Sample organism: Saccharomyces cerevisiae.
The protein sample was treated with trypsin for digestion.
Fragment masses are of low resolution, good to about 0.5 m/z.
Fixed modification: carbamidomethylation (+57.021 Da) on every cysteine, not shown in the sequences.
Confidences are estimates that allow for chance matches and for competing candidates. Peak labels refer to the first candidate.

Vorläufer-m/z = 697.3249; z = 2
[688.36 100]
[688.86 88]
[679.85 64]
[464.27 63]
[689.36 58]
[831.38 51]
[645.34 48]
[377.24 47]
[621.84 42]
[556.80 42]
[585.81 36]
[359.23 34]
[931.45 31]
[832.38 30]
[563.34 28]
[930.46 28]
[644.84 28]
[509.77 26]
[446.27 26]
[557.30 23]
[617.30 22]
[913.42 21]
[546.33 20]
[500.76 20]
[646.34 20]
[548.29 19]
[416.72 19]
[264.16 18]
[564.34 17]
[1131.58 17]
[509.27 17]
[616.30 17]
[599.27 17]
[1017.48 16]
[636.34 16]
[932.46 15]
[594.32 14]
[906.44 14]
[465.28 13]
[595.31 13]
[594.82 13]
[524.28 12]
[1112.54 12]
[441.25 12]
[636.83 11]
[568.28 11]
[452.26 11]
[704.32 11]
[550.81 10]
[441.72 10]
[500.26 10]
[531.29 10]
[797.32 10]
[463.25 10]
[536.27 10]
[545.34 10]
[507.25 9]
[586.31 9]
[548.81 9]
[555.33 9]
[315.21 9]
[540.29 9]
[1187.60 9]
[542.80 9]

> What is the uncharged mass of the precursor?
1392.635 Da, obtained as 2 × (m/z − 1.00728).

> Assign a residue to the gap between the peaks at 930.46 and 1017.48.
Measured gap 87.02 versus residue mass 87.03: a match to serine (S).

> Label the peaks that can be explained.
264.16 y3+; 377.24 y4+; 464.27 y5+; 563.34 y6+; 616.30 b5+; 831.38 b7+; 930.46 b8+; 1017.48 b9+; 1187.60 b11+; 359.23 y4-H2O+; 446.27 y5-H2O+; 545.34 y6-H2O+; 599.27 b5-NH3+; 913.42 b8-NH3+; 1112.54 b10-H2O+; 688.36 parent-H2O++; 465.28 y5+ M+1; 832.38 b7+ M+1

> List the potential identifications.
DKEENSQVSLGTS
Estimated confidence: 99%

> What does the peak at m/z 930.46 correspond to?
Identity of m/z 930.46: b8+ - the first 8 residues (DKEENSQV), charge 1+.

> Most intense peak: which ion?
m/z 688.36 is due to parent-H2O++, that is, the whole peptide after loss of water.

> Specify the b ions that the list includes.
b5, b7, b8, b9 and b11.

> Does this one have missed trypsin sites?
Yes, 1: after K2.